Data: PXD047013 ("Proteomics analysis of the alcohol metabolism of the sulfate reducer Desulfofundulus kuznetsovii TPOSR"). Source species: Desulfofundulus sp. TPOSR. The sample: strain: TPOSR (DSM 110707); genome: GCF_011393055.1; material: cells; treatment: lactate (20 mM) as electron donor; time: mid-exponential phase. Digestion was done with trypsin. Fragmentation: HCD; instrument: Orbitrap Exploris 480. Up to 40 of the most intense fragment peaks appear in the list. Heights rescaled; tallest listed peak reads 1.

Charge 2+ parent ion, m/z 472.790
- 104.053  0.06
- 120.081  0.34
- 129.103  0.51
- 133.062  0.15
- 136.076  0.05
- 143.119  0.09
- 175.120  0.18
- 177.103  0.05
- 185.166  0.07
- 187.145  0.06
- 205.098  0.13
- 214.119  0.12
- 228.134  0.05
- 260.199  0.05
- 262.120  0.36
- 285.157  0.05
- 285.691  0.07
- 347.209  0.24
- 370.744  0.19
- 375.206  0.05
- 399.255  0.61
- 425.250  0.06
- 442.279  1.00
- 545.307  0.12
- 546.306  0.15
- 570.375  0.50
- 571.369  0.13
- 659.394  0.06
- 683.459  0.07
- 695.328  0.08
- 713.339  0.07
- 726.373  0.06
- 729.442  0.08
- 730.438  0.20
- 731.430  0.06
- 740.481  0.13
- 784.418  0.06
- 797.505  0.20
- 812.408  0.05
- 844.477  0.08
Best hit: FGGIKPGLR, probability 0.99
Modified residues: none
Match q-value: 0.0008
Observed mass: 943.565 Da
Order taken from the database: P6-L8
What each peak is: 175.12 (y1), 442.28 (y4), 570.38 (y5), 285.69 (y5(2+)), 683.46 (y6), 740.48 (y7), 370.74 (y7(2+)), 797.51 (y8), 399.26 (y8(2+)), 205.10 (b2), 262.12 (b3), 375.21 (b4), 425.25 (y4-NH3), 177.10 (a2), 347.21 (a4), 228.13 (int. GGI), 120.08 (imm. F)